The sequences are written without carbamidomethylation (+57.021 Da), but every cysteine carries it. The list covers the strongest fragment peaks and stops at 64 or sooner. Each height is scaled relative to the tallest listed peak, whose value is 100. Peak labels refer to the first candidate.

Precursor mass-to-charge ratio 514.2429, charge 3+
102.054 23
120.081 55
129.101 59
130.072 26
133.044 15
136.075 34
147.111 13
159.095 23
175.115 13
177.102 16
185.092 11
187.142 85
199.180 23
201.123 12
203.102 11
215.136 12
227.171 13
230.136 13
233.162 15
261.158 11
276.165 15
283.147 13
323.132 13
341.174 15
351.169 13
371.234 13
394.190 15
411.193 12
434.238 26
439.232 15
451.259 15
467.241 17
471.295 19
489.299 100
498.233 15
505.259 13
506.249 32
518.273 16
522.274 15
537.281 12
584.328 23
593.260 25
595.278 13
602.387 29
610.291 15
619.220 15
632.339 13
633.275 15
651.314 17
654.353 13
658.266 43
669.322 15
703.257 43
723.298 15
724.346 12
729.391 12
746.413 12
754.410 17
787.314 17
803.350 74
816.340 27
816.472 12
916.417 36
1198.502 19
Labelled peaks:
147.111 y1
351.169 y3
498.233 y4
658.266 y5
787.314 y6
1198.502 y9
215.136 b2
754.410 b6
129.101 y1-H2O
434.238 y4-CH4SO
187.142 a2
439.232 int KFY
102.054 immonium E
120.081 immonium F
133.044 immonium C(cam)
136.075 immonium Y
Match: TIKFYTECFGM[Oxidation]K
Conf.: confident, 99%
Other contenders: none found
Monoisotopic mass: 1539.7102 Da
Precursor error: -2.1 ppm
Share of listed intensity explained: 33%
From protein: Lactoylglutathione lyase (E5676_scaffold255G006420, A0A5D3CNL5)
Neutral mass: 1539.707 Da
Residues whose order the peaks leave open: T1-I2, F4-T6, G10-M11

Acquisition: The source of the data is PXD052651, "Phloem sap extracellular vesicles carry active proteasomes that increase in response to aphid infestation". Taxon: Cucumis melo var. momordica. For digestion, trypsin was used. Measurements were performed with TripleTOF 5600 as the instrument.